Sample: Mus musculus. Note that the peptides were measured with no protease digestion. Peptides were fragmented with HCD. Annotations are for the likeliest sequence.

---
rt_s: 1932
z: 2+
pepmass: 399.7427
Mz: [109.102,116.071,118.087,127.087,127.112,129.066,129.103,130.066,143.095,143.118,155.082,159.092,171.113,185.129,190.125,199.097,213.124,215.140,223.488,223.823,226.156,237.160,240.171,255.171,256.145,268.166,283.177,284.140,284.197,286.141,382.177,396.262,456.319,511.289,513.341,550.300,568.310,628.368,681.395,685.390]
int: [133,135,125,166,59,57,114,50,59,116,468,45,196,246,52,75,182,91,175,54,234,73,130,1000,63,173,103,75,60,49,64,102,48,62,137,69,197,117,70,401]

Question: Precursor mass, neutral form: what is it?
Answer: 797.471 Da, found by subtracting 1.00728 from the m/z and multiplying the difference by 2.

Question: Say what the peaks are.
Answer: 685.390 -> y7; 568.310 -> b6; 171.113 -> b2; 513.341 -> y5; 118.087 -> y1; 628.368 -> y6; 143.118 -> a2; 283.177 -> int GPK; 396.262 -> int GPKL; 681.395 -> b7; 550.300 -> b6-H2O; 286.141 -> b3; 456.319 -> y4

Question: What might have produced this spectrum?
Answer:
1. LGDGPKLV	99%

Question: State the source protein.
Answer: 26S proteasome regulatory subunit 4 (Psmc1, P62192), residues 260 to 267.

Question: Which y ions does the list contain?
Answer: y1, y4, y5, y6 and y7.

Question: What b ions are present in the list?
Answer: b2, b3, b6 and b7.